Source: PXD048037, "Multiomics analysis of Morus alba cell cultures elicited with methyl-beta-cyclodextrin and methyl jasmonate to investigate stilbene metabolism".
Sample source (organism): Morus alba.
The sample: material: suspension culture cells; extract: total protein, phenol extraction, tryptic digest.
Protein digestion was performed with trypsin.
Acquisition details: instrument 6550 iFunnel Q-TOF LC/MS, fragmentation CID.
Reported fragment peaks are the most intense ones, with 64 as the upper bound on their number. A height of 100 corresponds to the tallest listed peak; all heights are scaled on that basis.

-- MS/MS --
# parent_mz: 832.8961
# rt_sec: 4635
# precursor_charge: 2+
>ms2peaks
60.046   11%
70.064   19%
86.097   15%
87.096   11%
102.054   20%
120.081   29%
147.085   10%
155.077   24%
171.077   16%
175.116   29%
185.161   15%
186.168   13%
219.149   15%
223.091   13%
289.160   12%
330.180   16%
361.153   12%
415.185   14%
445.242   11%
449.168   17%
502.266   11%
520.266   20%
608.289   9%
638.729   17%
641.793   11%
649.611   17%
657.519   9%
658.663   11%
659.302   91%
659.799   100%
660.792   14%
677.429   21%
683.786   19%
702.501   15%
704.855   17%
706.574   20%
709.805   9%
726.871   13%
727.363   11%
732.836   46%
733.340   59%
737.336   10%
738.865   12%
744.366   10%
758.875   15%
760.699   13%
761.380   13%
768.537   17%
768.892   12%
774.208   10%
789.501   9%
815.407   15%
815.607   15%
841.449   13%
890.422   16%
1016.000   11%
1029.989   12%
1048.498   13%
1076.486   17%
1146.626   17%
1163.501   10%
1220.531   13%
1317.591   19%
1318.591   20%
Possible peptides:
1. LSFPGSGEGPGGFWNR - 99%
Modifications: none
Error: +2.0 ppm
Explained intensity: 47%
Bond coverage: 8 of 15
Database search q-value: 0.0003
Stretches of unproven order: L1-S2, G7-E8, G9-W14
Peak annotations:
- 70.064: immonium P
- 86.097: immonium L/I
- 102.054: immonium E
- 120.081: immonium F
- 175.116: y1
- 289.160: y2
- 330.180: b3-H2O
- 445.242: b4
- 502.266: b5
- 659.302: y13++
- 659.799: y13++ iso1
- 732.836: y14++
- 733.340: y14++ iso1
- 890.422: y8
- 1076.486: y10
- 1163.501: y11
- 1220.531: y12
- 1317.591: y13
- 1318.591: y13 iso1